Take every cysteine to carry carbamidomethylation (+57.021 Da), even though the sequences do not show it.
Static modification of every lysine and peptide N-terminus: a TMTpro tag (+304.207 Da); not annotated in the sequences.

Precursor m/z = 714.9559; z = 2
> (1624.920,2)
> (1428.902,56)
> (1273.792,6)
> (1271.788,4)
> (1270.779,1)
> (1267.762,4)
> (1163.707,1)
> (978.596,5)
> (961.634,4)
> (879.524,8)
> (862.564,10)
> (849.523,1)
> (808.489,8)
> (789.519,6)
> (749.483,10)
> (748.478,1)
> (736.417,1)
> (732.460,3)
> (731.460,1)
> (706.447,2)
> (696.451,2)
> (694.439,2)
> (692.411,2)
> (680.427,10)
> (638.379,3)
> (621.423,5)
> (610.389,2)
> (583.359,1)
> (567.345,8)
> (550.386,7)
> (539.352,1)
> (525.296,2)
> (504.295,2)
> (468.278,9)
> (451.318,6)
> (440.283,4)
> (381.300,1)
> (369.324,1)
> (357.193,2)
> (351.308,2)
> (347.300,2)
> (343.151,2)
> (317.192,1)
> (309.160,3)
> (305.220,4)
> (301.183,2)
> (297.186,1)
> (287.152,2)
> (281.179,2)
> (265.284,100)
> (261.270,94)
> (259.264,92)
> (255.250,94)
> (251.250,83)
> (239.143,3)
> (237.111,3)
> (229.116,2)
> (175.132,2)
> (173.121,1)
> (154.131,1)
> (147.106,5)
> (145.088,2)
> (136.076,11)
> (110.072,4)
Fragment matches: 1428.902 precursor, 136.076 immonium Y, 680.427 b3, 862.564 y5, 749.483 y4, 468.278 b1, 808.489 b4, 567.345 b2, 879.524 b5, 550.386 y2, 451.318 y1, 621.423 y3, 978.596 b6, 961.634 y6, 440.283 a1, 732.460 y4-NH3, 706.447 precursor-NH3++, 539.352 a2
First choice: YVLQAVK
Probability correct: 0.99
Alternatives: none in contention
Mods: only the fixed ones; Precursor mass error: -1.7 ppm; Share of listed intensity explained: 23%; Bonds covered: 6 of 6; Neutral mass: 1427.897 Da; Stretches of unproven order: none

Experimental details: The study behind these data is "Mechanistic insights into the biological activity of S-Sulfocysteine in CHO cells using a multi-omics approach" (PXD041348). Species sampled: Cricetulus griseus. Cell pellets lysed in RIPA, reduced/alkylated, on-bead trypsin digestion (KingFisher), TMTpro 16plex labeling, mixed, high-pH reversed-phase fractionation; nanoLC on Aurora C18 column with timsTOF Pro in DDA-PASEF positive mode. Sample details: run type: fraction series; strain: CHO-K1 GS; material: cells; extract: tryptic peptides, high pH reversed-phase fraction; fraction: fraction 4. Digestion of the proteins employed trypsin. These spectra were measured on timsTOF Pro.